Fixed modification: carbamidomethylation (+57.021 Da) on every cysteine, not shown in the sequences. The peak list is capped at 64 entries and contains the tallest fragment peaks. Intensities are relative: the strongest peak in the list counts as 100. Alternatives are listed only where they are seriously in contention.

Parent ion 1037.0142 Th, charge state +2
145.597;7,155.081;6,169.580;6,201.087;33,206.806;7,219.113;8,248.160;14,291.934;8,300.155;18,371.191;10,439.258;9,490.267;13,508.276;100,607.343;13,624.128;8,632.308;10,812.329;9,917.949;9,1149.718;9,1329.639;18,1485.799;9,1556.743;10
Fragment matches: 248.160: y2+ +TK; 508.276: y4+ +PY; 607.343: y5+ +V; 201.087: b2+ +AE; 300.155: b3+ +V; 371.191: b4+ +A; 632.308: b6+ +FN; 490.267: y4-H2O+; 219.113: int AF
Proposed peptide: AEVAFNLNDVETYVPYTK
Match probability: 90%
Lower-ranked matches: -
PTMs: none
Monoisotopic mass: 2072.0102 Da
Precursor mass error: +1.7 ppm
Share of listed intensity explained: 66%
Bond coverage: 7 of 17
Taxon: Sparus aurata

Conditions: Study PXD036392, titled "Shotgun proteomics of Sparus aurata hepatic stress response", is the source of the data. The specimen is from Sparus aurata. Proteins were proteolysed with trypsin. Run on Q Exactive.